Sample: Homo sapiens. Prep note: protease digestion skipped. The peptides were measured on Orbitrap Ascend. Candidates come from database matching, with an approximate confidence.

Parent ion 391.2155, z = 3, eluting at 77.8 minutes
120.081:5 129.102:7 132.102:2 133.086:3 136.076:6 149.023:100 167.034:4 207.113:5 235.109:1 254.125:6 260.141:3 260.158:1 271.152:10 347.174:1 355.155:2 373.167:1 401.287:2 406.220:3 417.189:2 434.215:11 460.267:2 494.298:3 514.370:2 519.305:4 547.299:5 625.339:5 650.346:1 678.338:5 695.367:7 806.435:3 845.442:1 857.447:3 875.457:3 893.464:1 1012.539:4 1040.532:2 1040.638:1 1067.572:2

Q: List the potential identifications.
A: NRYIMKSFL
ID confidence: 99%

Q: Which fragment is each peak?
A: 434.215 (b3); 271.152 (b2); 254.125 (b2-NH3); 136.076 (immonium Y); 547.299 (b4); 120.081 (immonium F); 625.339 (y5); 678.338 (b5); 519.305 (a4); 1012.539 (a8); 494.298 (y4); 406.220 (a3); 806.435 (b6); 875.457 (b7-H2O); 132.102 (y1); 1040.532 (b8); 417.189 (b3-NH3); 893.464 (b7); 650.346 (a5); 347.174 (internal MKS)

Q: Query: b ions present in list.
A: b2, b3, b4, b5, b6, b7 and b8.

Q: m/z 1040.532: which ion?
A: m/z 1040.532 is identified as b8, representing the first 8 residues (NRYIMKSF), charge 1+.

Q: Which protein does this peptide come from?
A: Serine/threonine-protein phosphatase 4 regulatory subunit 3A (PPP4R3A, Q6IN85), residues 571 to 579.